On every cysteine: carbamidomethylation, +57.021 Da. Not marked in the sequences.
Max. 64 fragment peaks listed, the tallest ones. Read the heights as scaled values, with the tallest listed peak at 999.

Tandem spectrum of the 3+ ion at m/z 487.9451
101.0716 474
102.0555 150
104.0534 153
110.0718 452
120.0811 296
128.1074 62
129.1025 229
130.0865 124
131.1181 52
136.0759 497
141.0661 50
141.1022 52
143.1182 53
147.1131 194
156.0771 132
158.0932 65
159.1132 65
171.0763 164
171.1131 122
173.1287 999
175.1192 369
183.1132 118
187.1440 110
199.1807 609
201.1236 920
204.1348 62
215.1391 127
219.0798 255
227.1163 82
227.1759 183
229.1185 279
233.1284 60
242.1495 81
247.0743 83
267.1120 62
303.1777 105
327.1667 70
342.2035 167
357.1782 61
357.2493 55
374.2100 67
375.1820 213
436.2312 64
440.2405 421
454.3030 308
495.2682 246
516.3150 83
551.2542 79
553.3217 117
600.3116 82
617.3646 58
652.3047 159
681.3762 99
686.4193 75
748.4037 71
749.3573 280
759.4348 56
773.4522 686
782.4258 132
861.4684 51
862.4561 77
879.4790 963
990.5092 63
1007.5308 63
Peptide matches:
- ILDIQPTQIHQR [99%]
PTMs: none; Calculated monoisotopic mass: 1460.8100 Da; Mass error: +2.4 ppm; Bonds covered: 10 of 11; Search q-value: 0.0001; Residues whose order the peaks leave open: none
Annotated peaks:
m/z 175.1192: y1 +R
m/z 303.1777: y2 +Q
m/z 440.2405: y3 +H
m/z 553.3217: y4 +I
m/z 681.3762: y5 +Q
m/z 782.4258: y6 +T
m/z 879.4790: y7 +P
m/z 1007.5308: y8 +Q
m/z 374.2100: y9³⁺ +I
m/z 227.1759: b2 +IL
m/z 342.2035: b3 +D
m/z 158.0932: y1-NH3
m/z 861.4684: y7-H2O
m/z 862.4561: y7-NH3
m/z 990.5092: y8-NH3
m/z 495.2682: y8-H2O²⁺
m/z 199.1807: a2
m/z 327.1667: QPT internal
m/z 357.1782: DIQ internal
m/z 101.0716: imm(Q)
m/z 110.0718: imm(H)

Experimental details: Protease used: trypsin. Acquired with HCD fragmentation.